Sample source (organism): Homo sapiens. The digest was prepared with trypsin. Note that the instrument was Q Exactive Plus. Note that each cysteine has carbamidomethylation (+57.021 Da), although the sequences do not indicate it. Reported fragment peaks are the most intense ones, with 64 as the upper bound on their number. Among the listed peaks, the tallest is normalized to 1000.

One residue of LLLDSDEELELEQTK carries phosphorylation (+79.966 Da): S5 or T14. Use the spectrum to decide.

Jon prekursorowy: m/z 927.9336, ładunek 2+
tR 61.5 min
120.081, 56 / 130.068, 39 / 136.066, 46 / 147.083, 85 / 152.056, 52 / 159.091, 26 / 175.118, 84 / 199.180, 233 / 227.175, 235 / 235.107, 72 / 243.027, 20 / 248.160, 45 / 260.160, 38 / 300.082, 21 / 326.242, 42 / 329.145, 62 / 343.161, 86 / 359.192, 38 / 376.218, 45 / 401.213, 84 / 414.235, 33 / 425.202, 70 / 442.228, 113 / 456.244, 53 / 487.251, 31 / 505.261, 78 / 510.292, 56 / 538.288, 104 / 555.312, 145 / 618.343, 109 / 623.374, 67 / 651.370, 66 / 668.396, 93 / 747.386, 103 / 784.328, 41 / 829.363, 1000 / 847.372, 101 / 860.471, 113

It is S5, and not T14, that fits y5+ at 618.343, y6+ at 747.386 and y7+ at 860.471. S5 carries the modification: LLLDS[Phospho]DEELELEQTK.

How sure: 0.99
Interpreted peaks:
b2+: 227.175
a2+: 199.180
y7+: 860.471
y5+: 618.343
y6+: 747.386
y4+: 505.261
y3+: 376.218
y2+: 248.160
y3-NH3+: 359.192
y4-H2O+: 487.251